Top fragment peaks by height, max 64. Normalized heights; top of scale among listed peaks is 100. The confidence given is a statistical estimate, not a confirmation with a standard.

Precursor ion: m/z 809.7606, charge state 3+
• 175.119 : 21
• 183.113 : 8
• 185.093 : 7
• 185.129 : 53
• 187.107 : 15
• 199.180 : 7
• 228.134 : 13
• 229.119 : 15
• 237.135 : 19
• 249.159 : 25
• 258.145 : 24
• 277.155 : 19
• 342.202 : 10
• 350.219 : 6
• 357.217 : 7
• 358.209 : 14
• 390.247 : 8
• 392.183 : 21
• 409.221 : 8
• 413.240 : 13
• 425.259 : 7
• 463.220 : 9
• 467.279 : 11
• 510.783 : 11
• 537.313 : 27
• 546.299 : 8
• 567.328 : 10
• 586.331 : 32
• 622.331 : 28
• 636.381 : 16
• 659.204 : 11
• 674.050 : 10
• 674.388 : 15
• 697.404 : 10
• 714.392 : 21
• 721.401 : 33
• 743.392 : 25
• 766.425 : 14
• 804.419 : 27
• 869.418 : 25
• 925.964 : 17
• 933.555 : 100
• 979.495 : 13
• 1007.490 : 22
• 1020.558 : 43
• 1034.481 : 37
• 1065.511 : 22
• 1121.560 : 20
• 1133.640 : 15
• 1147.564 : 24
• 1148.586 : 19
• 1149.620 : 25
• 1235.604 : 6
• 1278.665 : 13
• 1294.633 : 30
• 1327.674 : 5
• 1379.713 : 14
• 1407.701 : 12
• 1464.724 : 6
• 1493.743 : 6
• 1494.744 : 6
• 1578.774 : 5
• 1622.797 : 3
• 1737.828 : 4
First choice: YEDLRLEDLFIGNKVNVFSR
Match probability: 0.99
Molecular formula: C110H171N29O33; Precursor error: +0.2 ppm; Explained intensity: 29%; Bond coverage: 11 of 19; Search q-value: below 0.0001; Precursor neutral mass: 2426.260 Da; Order taken from the database: Y1-D3, L4-D8, N16-V17, F18-S19
Fragment matches:
m/z 175.119: y1
m/z 409.221: y3
m/z 622.331: y5
m/z 721.401: y6
m/z 1020.558: y9
m/z 510.783: y9^2
m/z 1133.640: y10
m/z 567.328: y10^2
m/z 697.404: y12^2
m/z 674.050: y17^3
m/z 1034.481: b8
m/z 1147.564: b9
m/z 1294.633: b10
m/z 1407.701: b11
m/z 1464.724: b12
m/z 1578.774: b13
m/z 1379.713: a11
m/z 674.388: y17^3 iso1

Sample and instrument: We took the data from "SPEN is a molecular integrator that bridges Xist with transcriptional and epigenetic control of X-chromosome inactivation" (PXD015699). The sample under study is from Mus musculus. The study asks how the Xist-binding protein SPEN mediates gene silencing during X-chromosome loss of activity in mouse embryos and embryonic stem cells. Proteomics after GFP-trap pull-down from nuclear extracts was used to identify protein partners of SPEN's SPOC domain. Recorded for this sample: material: nuclear extract; extract: GFP-trap immunoprecipitate. The enzyme used for digestion was trypsin. Peptides were fragmented with HCD and the spectra were recorded on Q Exactive HF-X.